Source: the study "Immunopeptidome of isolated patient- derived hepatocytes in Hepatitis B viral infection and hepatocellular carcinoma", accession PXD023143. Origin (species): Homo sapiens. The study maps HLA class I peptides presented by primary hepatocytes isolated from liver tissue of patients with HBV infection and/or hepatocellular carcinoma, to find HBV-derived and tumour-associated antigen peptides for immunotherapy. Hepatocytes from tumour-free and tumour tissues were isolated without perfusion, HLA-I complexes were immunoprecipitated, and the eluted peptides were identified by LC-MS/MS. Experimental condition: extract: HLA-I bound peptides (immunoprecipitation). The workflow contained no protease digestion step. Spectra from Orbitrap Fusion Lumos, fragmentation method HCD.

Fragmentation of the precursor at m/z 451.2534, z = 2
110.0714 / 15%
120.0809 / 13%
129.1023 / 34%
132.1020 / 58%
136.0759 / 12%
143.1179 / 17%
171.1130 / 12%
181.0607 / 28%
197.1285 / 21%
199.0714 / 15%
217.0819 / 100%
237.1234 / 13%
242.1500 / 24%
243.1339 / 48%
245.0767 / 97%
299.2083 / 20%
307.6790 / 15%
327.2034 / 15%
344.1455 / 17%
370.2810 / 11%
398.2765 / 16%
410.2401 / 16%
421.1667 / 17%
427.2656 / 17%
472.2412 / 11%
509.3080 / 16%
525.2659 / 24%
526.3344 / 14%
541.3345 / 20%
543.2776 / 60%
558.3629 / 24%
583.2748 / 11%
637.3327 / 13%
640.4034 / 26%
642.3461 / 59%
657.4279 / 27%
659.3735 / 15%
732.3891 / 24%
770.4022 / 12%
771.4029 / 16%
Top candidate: DEVKAVQL (99%)
Mass error: +0.7 ppm | Backbone bonds with an ion: 6 of 7 | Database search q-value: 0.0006 | Protein: Mitogen-activated protein kinase kinase kinase 20 (MAP3K20, Q9NYL2) | Protein positions: 541-548 | Organism: Homo sapiens | Precursor neutral mass: 900.492 Da
Fragment ions: 132.10 y1+ | 143.12 AV-CO internal | 171.11 AV internal | 217.08 a2+ | 242.15 y2-H2O+ | 243.13 y2-NH3+ | 245.08 b2+ | 299.21 VKA internal | 344.15 b3+ | 398.28 VKAV internal | 427.27 KAVQ internal | 472.24 b4+ | 525.27 b5-H2O+ | 541.33 y5-NH3+ | 543.28 b5+ | 558.36 y5+ | 640.40 y6-NH3+ | 642.35 b6+ | 657.43 y6+ | 770.40 b7+